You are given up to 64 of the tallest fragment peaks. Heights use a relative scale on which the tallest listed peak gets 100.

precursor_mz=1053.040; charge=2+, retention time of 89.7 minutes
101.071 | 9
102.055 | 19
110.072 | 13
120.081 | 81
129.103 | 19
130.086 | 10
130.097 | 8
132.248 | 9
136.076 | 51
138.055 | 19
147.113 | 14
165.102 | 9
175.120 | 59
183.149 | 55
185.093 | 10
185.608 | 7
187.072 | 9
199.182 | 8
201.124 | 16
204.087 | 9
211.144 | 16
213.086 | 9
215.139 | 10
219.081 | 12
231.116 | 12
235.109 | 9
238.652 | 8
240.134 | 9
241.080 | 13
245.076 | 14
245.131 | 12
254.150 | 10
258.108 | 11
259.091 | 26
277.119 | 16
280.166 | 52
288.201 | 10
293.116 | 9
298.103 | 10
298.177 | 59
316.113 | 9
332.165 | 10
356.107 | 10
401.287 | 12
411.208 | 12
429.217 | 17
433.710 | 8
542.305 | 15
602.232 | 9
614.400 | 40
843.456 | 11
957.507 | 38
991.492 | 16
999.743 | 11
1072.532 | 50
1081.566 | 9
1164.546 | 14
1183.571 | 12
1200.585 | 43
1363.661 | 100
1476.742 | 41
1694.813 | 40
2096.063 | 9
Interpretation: LSPISMLYQDNNDNVILR (confidence 99%)
Elemental formula: C91H149N25O30S
Calculated monoisotopic mass: 2104.0623 Da
Backbone bonds with an ion: 13 of 17
From protein: Growth/differentiation factor 3 (GDF3, Q9NR23)
Position in protein: 334-351
Neutral mass: 2104.065 Da
Annotated peaks: 1363.661 (y11), 298.177 (b3), 175.120 (y1), 183.149 (int. PI-CO), 280.166 (b3-H2O), 136.076 (immonium Y), 1072.532 (y9), 1200.585 (y10), 1476.742 (y12), 614.400 (y5), 1694.813 (y14), 957.507 (y8), 429.217 (int. PISM), 211.144 (int. PI), 201.124 (b2), 401.287 (y3), 219.081 (int. SM), 1183.571 (y10-NH3), 245.131 (int. ML), 843.456 (y7), 332.165 (int. ISM), 288.201 (y2), 185.093 (int. SP), 101.071 (immonium Q)

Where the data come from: Sample source (organism): Homo sapiens. Enzyme: trypsin. The fragmentation method was HCD.